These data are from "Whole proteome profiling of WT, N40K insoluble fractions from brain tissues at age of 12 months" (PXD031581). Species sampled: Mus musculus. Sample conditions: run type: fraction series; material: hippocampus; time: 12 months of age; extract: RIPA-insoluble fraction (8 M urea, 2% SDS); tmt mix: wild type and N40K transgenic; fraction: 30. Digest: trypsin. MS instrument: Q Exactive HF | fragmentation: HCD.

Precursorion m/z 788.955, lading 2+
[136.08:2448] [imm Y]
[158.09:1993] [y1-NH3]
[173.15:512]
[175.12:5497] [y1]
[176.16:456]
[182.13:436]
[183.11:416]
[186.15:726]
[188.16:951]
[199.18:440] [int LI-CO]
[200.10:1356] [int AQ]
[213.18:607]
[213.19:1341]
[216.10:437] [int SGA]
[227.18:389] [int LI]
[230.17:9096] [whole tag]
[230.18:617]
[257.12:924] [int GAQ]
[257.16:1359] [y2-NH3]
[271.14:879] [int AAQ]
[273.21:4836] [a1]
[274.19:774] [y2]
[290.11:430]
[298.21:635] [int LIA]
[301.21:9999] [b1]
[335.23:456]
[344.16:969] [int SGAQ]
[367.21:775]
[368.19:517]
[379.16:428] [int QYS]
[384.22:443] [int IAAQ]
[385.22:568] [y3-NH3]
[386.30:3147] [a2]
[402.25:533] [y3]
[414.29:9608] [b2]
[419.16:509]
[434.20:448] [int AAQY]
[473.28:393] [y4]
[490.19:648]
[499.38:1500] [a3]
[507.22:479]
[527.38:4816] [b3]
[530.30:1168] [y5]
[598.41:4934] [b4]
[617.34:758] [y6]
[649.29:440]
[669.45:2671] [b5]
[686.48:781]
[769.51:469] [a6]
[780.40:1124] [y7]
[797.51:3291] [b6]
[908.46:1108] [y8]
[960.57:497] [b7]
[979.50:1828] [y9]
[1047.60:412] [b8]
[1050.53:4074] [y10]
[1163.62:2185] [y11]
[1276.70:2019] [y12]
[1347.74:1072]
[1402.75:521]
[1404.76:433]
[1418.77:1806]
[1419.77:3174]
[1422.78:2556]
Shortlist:
* [TMT6plex]-ALIAAQYSGAQVR	0.99
Bonds covered: 12 of 12; Protein's organism: Mus musculus; Order not shown by the fragments: none